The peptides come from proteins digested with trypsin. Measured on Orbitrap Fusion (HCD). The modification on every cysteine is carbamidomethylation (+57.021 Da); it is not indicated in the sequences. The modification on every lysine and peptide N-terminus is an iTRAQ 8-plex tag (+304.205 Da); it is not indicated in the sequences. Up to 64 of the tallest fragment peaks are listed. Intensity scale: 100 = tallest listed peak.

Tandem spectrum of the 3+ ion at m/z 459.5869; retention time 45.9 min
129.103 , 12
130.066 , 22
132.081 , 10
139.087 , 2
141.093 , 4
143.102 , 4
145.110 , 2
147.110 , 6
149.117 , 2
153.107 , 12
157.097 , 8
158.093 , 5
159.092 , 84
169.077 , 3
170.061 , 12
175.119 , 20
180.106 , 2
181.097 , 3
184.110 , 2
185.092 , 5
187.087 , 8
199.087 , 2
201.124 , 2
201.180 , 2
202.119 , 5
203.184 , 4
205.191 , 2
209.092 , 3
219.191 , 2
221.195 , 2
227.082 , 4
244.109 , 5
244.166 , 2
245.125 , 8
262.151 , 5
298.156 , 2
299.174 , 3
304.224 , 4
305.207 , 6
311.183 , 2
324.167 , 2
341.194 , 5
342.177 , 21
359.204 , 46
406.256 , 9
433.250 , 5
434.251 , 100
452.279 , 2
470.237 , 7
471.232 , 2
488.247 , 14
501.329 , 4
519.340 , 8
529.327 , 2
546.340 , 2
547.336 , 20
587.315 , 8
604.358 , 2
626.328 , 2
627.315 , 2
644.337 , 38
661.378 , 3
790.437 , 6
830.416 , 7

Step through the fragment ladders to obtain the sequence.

Precursor at m/z 459.5869 and 3+, hence neutral mass 1375.739 Da.

y series, read from the C-terminus, beginning at water plus a proton (19.018):
y1 175.119: +156.101 = R
y2 262.151: +87.032 = S
y3 359.204: +97.053 = P
y4 488.247: +129.043 = E
y5 587.315: +99.068 = V
y6 644.337: +57.022 = G
y7 830.416: +186.079 = W
MH+ exceeds the last y ion by 546.33, corresponding to a gap, perhaps E + L/I, after taking off the terminal +304.21

b-ion series, N-terminus onward, starting at 1.007 (a proton):
b1 434.251: +433.244 = E with the terminal +304.21
b2 547.336: +113.085 = L/I
b4 790.437: +243.101 = a gap, perhaps D + Q, or E + N, or G + W

Match = EIWGVEPSR, mass (calc.) = 1375.740 Da. The ladders do not distinguish L from I.

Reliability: 0.99
Explained peaks: 434.25 -> b1; 159.09 -> imm W; 359.20 -> y3; 644.34 -> y6; 342.18 -> y3-NH3; 175.12 -> y1; 547.34 -> b2; 488.25 -> y4; 129.10 -> int. GV-CO; 406.26 -> a1; 245.13 -> y2-NH3; 519.34 -> a2; 587.32 -> y5; 157.10 -> int. GV; 830.42 -> y7; 470.24 -> y4-H2O; 790.44 -> b4; 262.15 -> y2; 158.09 -> y1-NH3; 341.19 -> y3-H2O; 244.11 -> int. WG; 185.09 -> int. PS; 626.33 -> y6-H2O; 627.32 -> y6-NH3; 529.33 -> b2-H2O; 180.11 -> y3++